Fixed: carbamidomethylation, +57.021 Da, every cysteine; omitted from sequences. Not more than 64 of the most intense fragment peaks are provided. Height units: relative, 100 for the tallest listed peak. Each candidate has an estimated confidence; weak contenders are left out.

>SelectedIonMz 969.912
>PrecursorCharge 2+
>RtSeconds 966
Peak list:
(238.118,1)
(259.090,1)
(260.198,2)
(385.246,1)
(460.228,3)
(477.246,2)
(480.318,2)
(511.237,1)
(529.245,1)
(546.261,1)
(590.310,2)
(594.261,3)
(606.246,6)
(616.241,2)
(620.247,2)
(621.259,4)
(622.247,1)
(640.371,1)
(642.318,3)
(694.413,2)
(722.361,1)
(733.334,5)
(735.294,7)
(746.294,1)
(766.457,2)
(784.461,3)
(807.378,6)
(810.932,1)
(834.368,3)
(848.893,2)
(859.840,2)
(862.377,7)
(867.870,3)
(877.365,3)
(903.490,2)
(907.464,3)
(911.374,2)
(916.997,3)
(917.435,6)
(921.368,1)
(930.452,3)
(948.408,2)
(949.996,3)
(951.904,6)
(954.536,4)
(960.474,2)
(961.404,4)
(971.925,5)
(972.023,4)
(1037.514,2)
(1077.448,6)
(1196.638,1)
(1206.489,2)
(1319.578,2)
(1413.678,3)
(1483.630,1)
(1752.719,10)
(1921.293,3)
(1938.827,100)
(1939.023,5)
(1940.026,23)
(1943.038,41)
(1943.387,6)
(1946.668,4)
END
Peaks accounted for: 606.246 -> y(5); 620.247 -> b(5); 733.334 -> b(6); 735.294 -> y(6); 834.368 -> y(7); 862.377 -> b(7); 911.374 -> y(15)-18^2; 948.408 -> y(8); 961.404 -> precursor-17^2; 1077.448 -> y(9); 1206.489 -> y(10); 1319.578 -> y(11); 1752.719 -> y(14); 1938.827 -> precursor
Match: VSCLCLEENVESDPCK
Confidence in the match: 0.99
Molecular formula: C77H127N21O31S3 | Theoretical neutral mass: 1937.8169 Da | Intensity explained: 45% | Source protein: Triple functional domain protein (Trio, Q0KL02) | Location: 2220-2235 | Protein's organism: Mus musculus | Observed mass: 1937.809 Da | Order not shown by the fragments: V1-S2, C3-C5, S12-K16

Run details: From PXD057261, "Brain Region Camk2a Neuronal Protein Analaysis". Material from Mus musculus was analysed. Brain tissue sonicated in urea/SDS lysis buffer, lipid and nucleic acid removal, pre-clearing, enrichment of azide-labelled proteins on DBCO agarose beads, digestion, desalting; nanoElute C18 25 cm, 32 min gradient, timsTOF Pro DDA-PASEF. Recorded for this sample: extract: BONCAT-labelled protein enrichment (DBCO beads). Enzymatic digestion was performed using trypsin. Mass spectrometer used: timsTOF Pro.